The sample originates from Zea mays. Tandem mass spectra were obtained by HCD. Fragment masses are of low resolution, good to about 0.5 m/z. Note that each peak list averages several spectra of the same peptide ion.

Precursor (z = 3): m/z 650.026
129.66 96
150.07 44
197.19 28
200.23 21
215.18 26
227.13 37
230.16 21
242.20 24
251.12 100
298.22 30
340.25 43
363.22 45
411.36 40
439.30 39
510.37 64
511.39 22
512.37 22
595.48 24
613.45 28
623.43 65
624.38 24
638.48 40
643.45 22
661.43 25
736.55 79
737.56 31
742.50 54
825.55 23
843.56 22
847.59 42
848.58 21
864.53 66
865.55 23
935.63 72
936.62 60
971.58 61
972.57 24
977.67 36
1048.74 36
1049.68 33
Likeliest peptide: KIEELETQIQILFSEK
How sure: 0.99
Mods: none | Molecular formula: C88H146N20O29 | Order not fixed by the main ion series: K1-I2, E3-L5, S14-K16
Marked peaks: 363.22 y3, 510.37 y4, 623.43 y5, 736.55 y6, 864.53 y7, 977.67 y8, 242.20 b2, 613.45 b5, 742.50 b6, 843.56 b7, 971.58 b8, 825.55 b7-H2O, 511.39 y4 M+1, 624.38 y5 M+1, 737.56 y6 M+1, 865.55 y7 M+1, 972.57 b8 M+1